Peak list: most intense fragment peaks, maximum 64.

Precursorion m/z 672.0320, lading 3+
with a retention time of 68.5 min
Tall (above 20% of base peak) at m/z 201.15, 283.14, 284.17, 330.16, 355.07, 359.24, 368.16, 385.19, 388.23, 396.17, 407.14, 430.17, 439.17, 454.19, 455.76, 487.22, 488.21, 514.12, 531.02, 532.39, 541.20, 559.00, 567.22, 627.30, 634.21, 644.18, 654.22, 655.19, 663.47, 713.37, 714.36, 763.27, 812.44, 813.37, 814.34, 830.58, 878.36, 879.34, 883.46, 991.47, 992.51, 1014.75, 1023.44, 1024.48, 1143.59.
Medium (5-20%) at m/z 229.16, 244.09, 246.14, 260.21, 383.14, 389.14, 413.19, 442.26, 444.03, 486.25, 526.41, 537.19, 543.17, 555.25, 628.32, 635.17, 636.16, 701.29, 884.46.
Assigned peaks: b6 = 813.37, b5 = 627.30, y8 = 878.36, y5 = 487.22, b6 13C = 814.34, y4 = 388.23, y8 13C = 879.34, y6 = 634.21, y7 = 763.27, b8 = 1023.44, b7++ = 455.76, y9 = 991.47, b6++ = 407.14, y2 = 246.14, y5++ = 244.09, b5 13C = 628.32, y6 13C = 635.17
Call: RLEIDWPLLDEFVAAAR
Reliability: 0.99
PTMs: none; Error: +2.9 ppm; Bond coverage: 10 of 16; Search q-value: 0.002; From protein: Endoribonuclease YloC (yloC, O34441); Position in protein: 77-93; Taxon: Bacillus subtilis; Neutral mass: 2013.074 Da

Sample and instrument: The sample was prepared from Bacillus subtilis subsp. subtilis NCIB 3610 = ATCC 6051 = DSM 10. Sample conditions: strain: NCIB 3610; material: pellicle biofilm cells; time: 28 h. The sample was digested using trypsin. Fragmented by HCD. Low-resolution MS/MS; allow 0.5 m/z on fragment masses.